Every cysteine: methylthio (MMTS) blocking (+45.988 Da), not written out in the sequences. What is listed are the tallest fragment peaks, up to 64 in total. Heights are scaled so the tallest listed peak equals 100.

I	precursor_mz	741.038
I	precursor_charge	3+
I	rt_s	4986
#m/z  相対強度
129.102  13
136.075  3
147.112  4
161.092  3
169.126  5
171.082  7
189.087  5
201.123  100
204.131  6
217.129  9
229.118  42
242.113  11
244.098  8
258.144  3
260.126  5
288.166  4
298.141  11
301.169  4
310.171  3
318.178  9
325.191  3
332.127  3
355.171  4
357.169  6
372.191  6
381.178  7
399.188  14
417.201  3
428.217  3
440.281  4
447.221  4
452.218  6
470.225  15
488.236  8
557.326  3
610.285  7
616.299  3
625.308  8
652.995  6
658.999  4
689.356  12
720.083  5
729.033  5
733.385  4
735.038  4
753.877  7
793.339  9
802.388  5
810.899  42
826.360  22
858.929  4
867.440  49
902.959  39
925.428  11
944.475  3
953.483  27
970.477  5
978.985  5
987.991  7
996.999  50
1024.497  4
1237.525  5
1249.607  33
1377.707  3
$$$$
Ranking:
  DLSTAINEKPQVVSEYENGK | 99%
Mods: none
Theoretical neutral mass: 2220.0910 Da
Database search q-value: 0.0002
Protein: HTH cro/C1-type domain-containing protein (HPBE_LOCUS2781, A0A183F9D8)
Location: 83-102
Taxon: Heligmosomoides polygyrus
Precursor neutral mass: 2220.092 Da
Order not fixed by the main ion series: D1-L2, P10-Q11, S14-E15, N18-G19
Peak labels: y1 147.112, y3 318.178, y4 447.221, y5 610.285, y7 826.360, y8 925.428, y9 1024.497, y11 1249.607, y11^2+ 625.308, y12 1377.707, y12^2+ 689.356, y13^2+ 753.877, y14^2+ 810.899, y15^2+ 867.440, y16^2+ 902.959, y17^2+ 953.483, y18^2+ 996.999, b2 229.118, b4 417.201, b5 488.236, y1-H2O 129.102, y11-H2O^2+ 616.299, y14-NH3^2+ 802.388, y15-NH3^2+ 858.929, y17-H2O^2+ 944.475, y18-H2O^2+ 987.991, b3-H2O 298.141, b4-H2O 399.188, b5-H2O 470.225, b14-NH3^2+ 733.385, a2 201.123, precursor-H2O^3+ 735.038, int ST-CO 161.092, int ST 189.087, int STA-H2O 242.113, int EK 258.144, int STA 260.126, int NEK 372.191, int AINE 428.217, immonium Y 136.075

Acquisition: Sample source (organism): Heligmosomoides polygyrus bakeri. Experimental condition: material: excretory-secretory products; time: L4 stage (6 days post infection). Protease used: trypsin. Spectra from LTQ Orbitrap Elite.